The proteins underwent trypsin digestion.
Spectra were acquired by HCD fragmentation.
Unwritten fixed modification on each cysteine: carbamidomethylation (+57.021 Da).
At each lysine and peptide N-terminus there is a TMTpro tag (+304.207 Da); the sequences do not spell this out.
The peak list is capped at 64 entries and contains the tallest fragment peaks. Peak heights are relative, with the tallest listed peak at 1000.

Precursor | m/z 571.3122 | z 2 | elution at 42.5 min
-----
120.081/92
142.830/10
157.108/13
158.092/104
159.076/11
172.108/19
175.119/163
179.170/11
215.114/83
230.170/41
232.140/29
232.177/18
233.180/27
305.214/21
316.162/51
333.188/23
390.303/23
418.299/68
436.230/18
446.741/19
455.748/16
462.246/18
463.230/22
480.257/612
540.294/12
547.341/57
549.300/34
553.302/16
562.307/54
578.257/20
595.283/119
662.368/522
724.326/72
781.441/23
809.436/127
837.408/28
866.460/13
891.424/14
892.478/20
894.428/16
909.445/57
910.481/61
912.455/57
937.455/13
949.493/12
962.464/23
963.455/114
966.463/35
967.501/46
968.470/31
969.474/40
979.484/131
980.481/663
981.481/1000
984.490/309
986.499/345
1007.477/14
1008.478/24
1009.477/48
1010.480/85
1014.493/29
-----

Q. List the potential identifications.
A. LEDFTGR (confidence 99%)

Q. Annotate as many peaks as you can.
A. immonium F (120.081), y1-H2O (157.108), y1-NH3 (158.092), internal-TG (159.076), y1 (175.119), y2-NH3 (215.114), y2 (232.140), whole tag (305.214), y3-NH3 (316.162), y3 (333.188), a1 (390.303), b1 (418.299), y4-H2O (462.246), y4-NH3 (463.230), y4 (480.257), b2 (547.341), prec-H2O^2 (562.307), y5-NH3 (578.257), y5 (595.283), b3 (662.368), y6 (724.326), a4 (781.441), b4 (809.436), b5-H2O (892.478), b5 (910.481), b6-H2O (949.493), b6 (967.501)

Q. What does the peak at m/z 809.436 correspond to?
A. m/z 809.436 is b4: the first 4 residues (LEDF), charge 1+.

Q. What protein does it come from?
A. Guanylate cyclase soluble subunit alpha-1 (Gucy1a1, Q9ERL9), residues 390 to 396.

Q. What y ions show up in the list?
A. y1, y2, y3, y4, y5 and y6.

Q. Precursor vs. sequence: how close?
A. Calculated m/z 571.3123 implies an error of -0.1 ppm.